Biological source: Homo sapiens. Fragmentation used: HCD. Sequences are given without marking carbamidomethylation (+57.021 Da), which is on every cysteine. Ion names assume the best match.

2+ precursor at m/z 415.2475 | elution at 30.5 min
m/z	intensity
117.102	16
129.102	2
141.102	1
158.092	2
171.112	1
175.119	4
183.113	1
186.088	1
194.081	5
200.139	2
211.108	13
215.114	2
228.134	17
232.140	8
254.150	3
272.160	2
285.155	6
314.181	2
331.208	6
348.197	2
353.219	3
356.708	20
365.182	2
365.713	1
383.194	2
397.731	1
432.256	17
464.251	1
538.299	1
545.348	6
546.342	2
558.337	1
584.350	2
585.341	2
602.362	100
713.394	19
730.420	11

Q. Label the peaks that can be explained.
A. 175.119 y(1) +R | 232.140 y(2) +G | 331.208 y(3) +V | 432.256 y(4) +T | 602.362 y(6) +GL | 730.420 y(7) +Q | 365.713 y(7)++ | 228.134 b(2) +VQ | 285.155 b(3) +G | 158.092 y(1)-NH3 | 215.114 y(2)-NH3 | 314.181 y(3)-NH3 | 584.350 y(6)-H2O | 585.341 y(6)-NH3 | 713.394 y(7)-NH3 | 356.708 y(7)-H2O++ | 211.108 b(2)-NH3 | 200.139 a(2) | 171.112 GL internal | 186.088 QG internal | 254.150 GLT-H2O internal | 272.160 GLT internal

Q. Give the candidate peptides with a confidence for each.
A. VQGLTVGR
P(correct): 99%
Runners-up: none

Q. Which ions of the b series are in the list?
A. b2 and b3.

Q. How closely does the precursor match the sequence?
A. The theoretical value, m/z 415.2482, yields a relative error of -1.6 ppm.

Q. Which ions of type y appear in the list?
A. y1, y2, y3, y4, y6 and y7.